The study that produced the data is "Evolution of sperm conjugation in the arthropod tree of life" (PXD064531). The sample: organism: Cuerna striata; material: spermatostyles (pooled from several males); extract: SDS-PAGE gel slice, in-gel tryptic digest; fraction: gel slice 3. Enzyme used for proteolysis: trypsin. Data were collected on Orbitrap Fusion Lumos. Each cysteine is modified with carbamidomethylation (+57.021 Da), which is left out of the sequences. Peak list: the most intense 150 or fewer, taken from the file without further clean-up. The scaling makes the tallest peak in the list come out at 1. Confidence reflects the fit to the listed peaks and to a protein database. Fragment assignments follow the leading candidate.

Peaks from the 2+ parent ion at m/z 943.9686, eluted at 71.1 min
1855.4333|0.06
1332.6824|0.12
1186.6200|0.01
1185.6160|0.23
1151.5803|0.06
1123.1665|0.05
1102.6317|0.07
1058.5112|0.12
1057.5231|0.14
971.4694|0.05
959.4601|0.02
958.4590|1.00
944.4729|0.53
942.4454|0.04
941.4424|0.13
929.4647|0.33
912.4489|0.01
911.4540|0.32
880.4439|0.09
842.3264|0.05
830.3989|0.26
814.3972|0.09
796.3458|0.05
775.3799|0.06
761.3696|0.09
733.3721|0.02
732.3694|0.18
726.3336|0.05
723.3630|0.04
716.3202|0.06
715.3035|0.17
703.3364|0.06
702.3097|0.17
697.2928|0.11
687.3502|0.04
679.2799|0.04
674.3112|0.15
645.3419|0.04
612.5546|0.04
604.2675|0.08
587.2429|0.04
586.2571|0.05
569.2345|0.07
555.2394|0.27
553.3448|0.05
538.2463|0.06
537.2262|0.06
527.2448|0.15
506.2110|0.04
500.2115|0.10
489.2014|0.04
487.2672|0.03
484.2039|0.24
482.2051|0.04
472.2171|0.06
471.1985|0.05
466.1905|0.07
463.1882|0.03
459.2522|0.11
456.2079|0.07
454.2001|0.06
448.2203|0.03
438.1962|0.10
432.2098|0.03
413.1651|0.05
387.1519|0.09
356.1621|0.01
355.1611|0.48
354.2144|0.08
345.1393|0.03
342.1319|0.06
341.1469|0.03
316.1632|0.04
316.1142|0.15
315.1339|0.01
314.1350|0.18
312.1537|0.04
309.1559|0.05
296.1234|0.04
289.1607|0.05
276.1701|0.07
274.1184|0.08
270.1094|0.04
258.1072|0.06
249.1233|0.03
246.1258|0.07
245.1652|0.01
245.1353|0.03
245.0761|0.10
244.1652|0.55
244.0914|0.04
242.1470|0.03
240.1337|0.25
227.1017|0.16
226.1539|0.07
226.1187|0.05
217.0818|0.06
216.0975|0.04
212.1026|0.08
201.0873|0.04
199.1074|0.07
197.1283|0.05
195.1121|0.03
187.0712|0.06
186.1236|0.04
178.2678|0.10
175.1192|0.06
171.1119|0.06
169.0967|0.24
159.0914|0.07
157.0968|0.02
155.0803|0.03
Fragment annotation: 159.0914 (imm. W) | 169.0967 (b2) | 187.0712 (internal AD) | 197.1283 (internal VP) | 199.1074 (internal PE-CO) | 201.0873 (internal EA) | 216.0975 (internal SQ) | 217.0818 (internal ES) | 226.1187 (internal QP) | 226.1539 (y2-H2O) | 227.1017 (internal PE) | 240.1337 (b3) | 244.1652 (y2) | 245.0761 (internal DE) | 258.1072 (internal AAD) | 274.1184 (internal SW) | 276.1701 (internal FK) | 296.1234 (internal PES-H2O) | 314.1350 (internal PES) | 316.1142 (internal ADE) | 354.2144 (y3-H2O) | 355.1611 (b4) | 356.1621 (b4 13C) | 387.1519 (internal AADE) | 456.2079 (a5) | 459.2522 (y4) | 466.1905 (b5-H2O) | 484.2039 (b5) | 500.2115 (internal PESW) | 527.2448 (a6) | 537.2262 (b6-H2O) | 555.2394 (b6) | 587.2429 (internal PESWS) | 645.3419 (y5) | 674.3112 (a7) | 702.3097 (b7) | 715.3035 (internal PESWSQ) | 732.3694 (y6) | 733.3721 (y6 13C) | 830.3989 (b8) | 911.4540 (b9-H2O) | 929.4647 (b9) | 941.4424 (y8-NH3) | 942.4454 (y8-NH3 13C) | 958.4590 (y8) | 959.4601 (y8 13C) | 1057.5231 (y9) | 1185.6160 (y10) | 1186.6200 (y10 13C) | 1332.6824 (y11)
What it could be:
1) PAADEAFKVPESWSQPK (confidence 99%)
Calculated mass: 1885.9210 Da | Share of listed intensity explained: 67% | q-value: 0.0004 | From protein: Amine oxidase domain-containing protein (g.28406, A0A1B6GBZ3) | Position in protein: 66-82